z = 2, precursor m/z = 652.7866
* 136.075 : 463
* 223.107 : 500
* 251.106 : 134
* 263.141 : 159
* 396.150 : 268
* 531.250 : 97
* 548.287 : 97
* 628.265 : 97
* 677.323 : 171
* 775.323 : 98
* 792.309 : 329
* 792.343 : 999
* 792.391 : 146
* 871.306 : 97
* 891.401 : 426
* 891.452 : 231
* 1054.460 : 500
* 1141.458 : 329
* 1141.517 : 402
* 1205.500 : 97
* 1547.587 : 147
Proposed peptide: YSYVDENGETK
Conf.: 0.99
Elemental formula: C56H81N13O23
Calculated mass: 1303.5568 Da
Bonds covered: 5 of 10
Species: Escherichia coli
Neutral mass: 1303.559 Da
Assignments:
677.323 y(6)
792.343 y(7) +D
891.401 y(8) +V
1054.460 y(9) +Y
1141.517 y(10) +S
251.106 b(2) +YS
628.265 b(5) +YVD
531.250 y(5)-NH3
775.323 y(7)-NH3
396.150 b(3)-H2O
1141.458 b(10)-NH3
223.107 a(2)
263.141 int YV
136.075 Imm-Y

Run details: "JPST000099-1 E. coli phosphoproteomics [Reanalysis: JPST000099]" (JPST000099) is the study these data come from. Organism: Escherichia coli. Sample details: extract: phosphopeptide enrichment. The peptides come from proteins digested with trypsin. The spectra were recorded on TripleTOF 5600.